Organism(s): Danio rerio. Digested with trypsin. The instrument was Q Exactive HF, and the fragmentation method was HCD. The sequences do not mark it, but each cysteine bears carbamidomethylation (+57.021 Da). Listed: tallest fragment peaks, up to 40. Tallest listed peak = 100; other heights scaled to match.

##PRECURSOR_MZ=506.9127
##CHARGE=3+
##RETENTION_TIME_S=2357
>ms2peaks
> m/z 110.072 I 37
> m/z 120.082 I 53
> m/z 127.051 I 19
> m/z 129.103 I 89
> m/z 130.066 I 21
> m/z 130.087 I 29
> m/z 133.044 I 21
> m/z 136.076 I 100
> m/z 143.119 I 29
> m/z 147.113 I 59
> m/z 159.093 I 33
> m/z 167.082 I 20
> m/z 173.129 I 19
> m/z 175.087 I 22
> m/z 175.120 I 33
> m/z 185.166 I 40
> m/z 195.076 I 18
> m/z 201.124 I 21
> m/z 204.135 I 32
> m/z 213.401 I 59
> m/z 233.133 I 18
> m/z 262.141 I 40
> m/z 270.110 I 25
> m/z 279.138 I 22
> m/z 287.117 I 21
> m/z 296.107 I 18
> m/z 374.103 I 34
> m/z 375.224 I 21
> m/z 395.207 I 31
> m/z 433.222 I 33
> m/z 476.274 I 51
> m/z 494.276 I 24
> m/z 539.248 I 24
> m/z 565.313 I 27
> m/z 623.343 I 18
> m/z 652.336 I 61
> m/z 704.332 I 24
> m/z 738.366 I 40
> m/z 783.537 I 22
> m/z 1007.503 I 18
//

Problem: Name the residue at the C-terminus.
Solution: Lysine, symbol K.

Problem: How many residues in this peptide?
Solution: 12 residues long.

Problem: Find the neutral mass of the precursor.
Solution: 1517.716 Da, obtained as 3 × (m/z − 1.00728).

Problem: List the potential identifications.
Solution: RFEPSSYINYDK
Estimated confidence: 99%

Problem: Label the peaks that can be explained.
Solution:
ion	m/z
y1	147.113
y2	262.141
y4	539.248
y5	652.336
b3	433.222
b6	704.332
y1-H2O	129.103
y1-NH3	130.087
imm F	120.082
imm Y	136.076

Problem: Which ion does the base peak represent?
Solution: m/z 136.076 represents imm Y, namely the immonium ion of tyrosine.